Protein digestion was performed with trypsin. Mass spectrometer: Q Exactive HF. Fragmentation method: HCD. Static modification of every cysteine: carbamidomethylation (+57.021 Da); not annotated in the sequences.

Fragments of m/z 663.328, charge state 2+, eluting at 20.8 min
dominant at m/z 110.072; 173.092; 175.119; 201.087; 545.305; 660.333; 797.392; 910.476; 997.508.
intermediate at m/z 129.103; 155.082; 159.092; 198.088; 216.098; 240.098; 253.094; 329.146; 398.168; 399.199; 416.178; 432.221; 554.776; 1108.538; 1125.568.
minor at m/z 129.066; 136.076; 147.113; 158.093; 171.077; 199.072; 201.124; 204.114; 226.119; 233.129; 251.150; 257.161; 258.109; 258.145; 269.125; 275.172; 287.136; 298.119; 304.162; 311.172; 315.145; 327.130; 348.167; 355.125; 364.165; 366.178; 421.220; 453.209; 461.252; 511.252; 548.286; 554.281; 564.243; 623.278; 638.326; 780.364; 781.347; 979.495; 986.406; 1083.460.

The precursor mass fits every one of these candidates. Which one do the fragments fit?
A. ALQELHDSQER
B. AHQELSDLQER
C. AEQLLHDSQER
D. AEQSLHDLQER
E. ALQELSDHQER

Candidate D: AEQSLHDLQER. b and y ions with a match: 3 for A, 6 for B, 7 for C, 14 for D and 3 for E.

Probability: 0.99
Marked peaks: 110.07 -> immonium H | 158.09 -> y1-NH3 | 173.09 -> a2 | 175.12 -> y1 | 198.09 -> int(QS-H2O) | 201.09 -> b2 | 201.12 -> int(SL) | 216.10 -> int(QS) | 240.10 -> int(EQ-H2O) | 251.15 -> int(LH) | 253.09 -> int(HD) | 258.11 -> int(EQ) | 287.14 -> y2-NH3 | 304.16 -> y2 | 329.15 -> b3 | 366.18 -> int(LHD) | 398.17 -> b4-H2O | 399.20 -> y6²⁺ | 416.18 -> b4 | 432.22 -> y3 | 453.21 -> int(SLHD) | 511.25 -> b5-H2O | 545.31 -> y4 | 554.28 -> y9-H2O²⁺ | 554.78 -> y9-NH3²⁺ | 660.33 -> y5 | 780.36 -> y6-NH3 | 781.35 -> b7 | 797.39 -> y6 | 910.48 -> y7 | 979.50 -> y8-H2O | 997.51 -> y8 | 1108.54 -> y9-NH3 | 1125.57 -> y9